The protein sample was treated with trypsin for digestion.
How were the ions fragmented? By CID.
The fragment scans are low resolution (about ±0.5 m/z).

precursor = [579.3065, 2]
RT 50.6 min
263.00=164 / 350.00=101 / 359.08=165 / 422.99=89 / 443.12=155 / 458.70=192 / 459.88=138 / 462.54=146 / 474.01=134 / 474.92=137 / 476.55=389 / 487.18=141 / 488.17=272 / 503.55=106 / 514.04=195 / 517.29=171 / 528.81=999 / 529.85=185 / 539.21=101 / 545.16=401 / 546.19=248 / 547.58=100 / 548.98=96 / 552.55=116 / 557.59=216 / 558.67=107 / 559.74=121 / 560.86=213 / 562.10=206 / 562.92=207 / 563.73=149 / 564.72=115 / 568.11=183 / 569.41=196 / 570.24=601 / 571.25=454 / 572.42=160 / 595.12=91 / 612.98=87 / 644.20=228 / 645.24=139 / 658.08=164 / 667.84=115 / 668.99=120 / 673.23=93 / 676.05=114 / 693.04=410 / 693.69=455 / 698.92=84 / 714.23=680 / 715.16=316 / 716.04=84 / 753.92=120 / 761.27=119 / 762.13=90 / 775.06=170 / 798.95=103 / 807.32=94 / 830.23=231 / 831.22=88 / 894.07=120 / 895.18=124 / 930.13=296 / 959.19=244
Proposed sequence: TPEDAVADVLK
Reliability: 99%
Mods: none; Elemental formula: C50H84N12O19; Precursor error: +0.8 ppm; Explained intensity: 27%; Backbone bonds with an ion: 8 of 10; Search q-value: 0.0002; Neutral mass: 1156.598 Da
What each peak is:
263.00=164 unassigned / 350.00=101 unassigned / 359.08=165 y3 / 422.99=89 unassigned / 443.12=155 b4 / 458.70=192 unassigned / 459.88=138 unassigned / 462.54=146 unassigned / 474.01=134 y4 / 474.92=137 unassigned / 476.55=389 unassigned / 487.18=141 unassigned / 488.17=272 unassigned / 503.55=106 unassigned / 514.04=195 b5 / 517.29=171 unassigned / 528.81=999 y10++ / 529.85=185 unassigned / 539.21=101 unassigned / 545.16=401 y5 / 546.19=248 unassigned / 547.58=100 unassigned / 548.98=96 unassigned / 552.55=116 unassigned / 557.59=216 unassigned / 558.67=107 unassigned / 559.74=121 unassigned / 560.86=213 unassigned / 562.10=206 unassigned / 562.92=207 unassigned / 563.73=149 unassigned / 564.72=115 unassigned / 568.11=183 unassigned / 569.41=196 unassigned / 570.24=601 p-H2O++ / 571.25=454 unassigned / 572.42=160 unassigned / 595.12=91 b6-H2O / 612.98=87 unassigned / 644.20=228 y6 / 645.24=139 unassigned / 658.08=164 unassigned / 667.84=115 unassigned / 668.99=120 unassigned / 673.23=93 unassigned / 676.05=114 unassigned / 693.04=410 unassigned / 693.69=455 unassigned / 698.92=84 unassigned / 714.23=680 unassigned / 715.16=316 unassigned / 716.04=84 unassigned / 753.92=120 unassigned / 761.27=119 unassigned / 762.13=90 unassigned / 775.06=170 unassigned / 798.95=103 unassigned / 807.32=94 unassigned / 830.23=231 y8 / 831.22=88 y8 13C / 894.07=120 unassigned / 895.18=124 unassigned / 930.13=296 unassigned / 959.19=244 y9